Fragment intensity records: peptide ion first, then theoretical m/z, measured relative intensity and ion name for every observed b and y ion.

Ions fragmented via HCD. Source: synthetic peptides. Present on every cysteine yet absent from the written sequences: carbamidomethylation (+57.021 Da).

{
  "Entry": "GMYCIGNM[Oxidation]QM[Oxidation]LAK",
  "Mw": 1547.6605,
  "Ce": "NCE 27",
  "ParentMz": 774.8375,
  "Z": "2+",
  "peak_list": [[147.1128, 0.256, "y1"], [218.1499, 0.091, "y2"], [331.2340, 0.087, "y3"], [352.1326, 0.155, "b3"], [478.2694, 0.058, "y4"], [512.1632, 0.135, "b4"], [599.2748, 0.196, "y10^2"], [680.8065, 0.195, "y11^2"], [753.3633, 0.071, "y6"], [867.4063, 0.070, "y7"], [924.4277, 1.000, "y8"], [1037.5118, 0.345, "y9"], [1197.5425, 0.157, "y10"]]
}

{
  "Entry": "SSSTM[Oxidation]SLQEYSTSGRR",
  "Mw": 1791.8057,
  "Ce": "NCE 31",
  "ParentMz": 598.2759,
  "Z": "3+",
  "peak_list": [[175.0713, 0.169, "b2"], [175.1190, 0.115, "y1"], [413.7119, 0.081, "y7^2"], [478.2332, 0.091, "y8^2"], [542.2625, 0.240, "y9^2"], [598.8046, 0.562, "y10^2"], [642.3206, 1.000, "y11^2"], [715.8383, 0.491, "y12^2"], [766.3621, 0.354, "y13^2"], [809.8781, 0.437, "y14^2"], [853.3941, 0.040, "y15^2"]]
}

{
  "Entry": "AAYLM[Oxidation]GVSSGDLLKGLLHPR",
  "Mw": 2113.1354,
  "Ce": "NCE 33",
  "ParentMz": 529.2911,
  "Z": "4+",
  "peak_list": [[143.0815, 0.112, "b2"], [175.1190, 0.084, "y1"], [272.1717, 0.232, "y2"], [306.1448, 0.163, "b3"], [349.5659, 0.008, "y9^3"], [406.9154, 0.015, "y11^3"], [409.2306, 0.120, "y3"], [410.7612, 0.097, "y7^2"], [419.2289, 0.047, "b4"], [435.9261, 0.017, "y12^3"], [464.9368, 0.051, "y13^3"], [467.3033, 0.047, "y8^2"], [516.9667, 0.013, "y15^3"], [522.3147, 0.083, "y4"], [523.8453, 0.081, "y9^2"], [565.9785, 0.046, "y16^3"], [581.3588, 0.040, "y10^2"], [603.6732, 0.017, "y17^3"], [609.8695, 0.208, "y11^2"], [623.2858, 0.052, "b6"], [635.3987, 0.040, "y5"], [653.3855, 0.236, "y12^2"], [692.4202, 0.402, "y6"], [696.9016, 1.000, "y13^2"], [746.4357, 0.073, "y14^2"], [774.9465, 0.346, "y15^2"], [820.5152, 0.204, "y7"], [848.4642, 0.123, "y16^2"], [905.0062, 0.012, "y17^2"], [933.5992, 0.071, "y8"], [1046.6833, 0.023, "y9"], [1218.7317, 0.013, "y11"]]
}

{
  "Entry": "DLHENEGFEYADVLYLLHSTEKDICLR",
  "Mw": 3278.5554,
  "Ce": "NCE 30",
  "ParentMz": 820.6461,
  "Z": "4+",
  "peak_list": [[175.1190, 0.077, "y1"], [229.1183, 0.014, "b2"], [288.2030, 0.012, "y2"], [366.1772, 0.124, "b3"], [369.6563, 0.012, "b6^2"], [398.1670, 0.039, "b7^2"], [402.7234, 0.009, "y6^2"], [448.2337, 0.053, "y3"], [471.7012, 0.048, "b8^2"], [495.2198, 0.084, "b4"], [495.6012, 0.013, "y12^3"], [536.2225, 0.129, "b9^2"], [549.9556, 0.064, "y13^3"], [561.3177, 0.174, "y4"], [587.6503, 0.071, "y14^3"], [609.2627, 0.119, "b5"], [617.7542, 0.119, "b10^2"], [620.6731, 0.020, "y15^3"], [629.8141, 0.303, "y10^2"], [653.2728, 0.047, "b11^2"], [659.0154, 0.040, "y16^3"], [676.3447, 0.113, "y5"], [682.6945, 0.050, "y17^3"], [686.3561, 0.245, "y11^2"], [710.7862, 0.146, "b12^2"], [737.0489, 0.063, "y18^3"], [738.3053, 0.156, "b6"], [742.8981, 0.304, "y12^2"], [760.3204, 0.059, "b13^2"], [795.3268, 0.403, "b7"], [804.4396, 0.088, "y6"], [824.4298, 1.000, "y13^2"], [880.9718, 0.905, "y14^2"], [930.5060, 0.328, "y15^2"], [933.4822, 0.051, "y7"], [942.3952, 0.363, "b8"], [988.0195, 0.715, "y16^2"], [1023.5381, 0.589, "y17^2"], [1034.5299, 0.094, "y8"], [1071.4377, 0.882, "b9"], [1105.0697, 0.271, "y18^2"], [1121.5619, 0.236, "y9"], [1169.5911, 0.087, "y19^2"], [1234.5011, 0.108, "b10"], [1258.6208, 0.218, "y10"], [1305.5382, 0.053, "b11"], [1371.7050, 0.052, "y11"], [1420.5652, 0.152, "b12"], [1484.7889, 0.019, "y12"], [1519.6335, 0.017, "b13"]]
}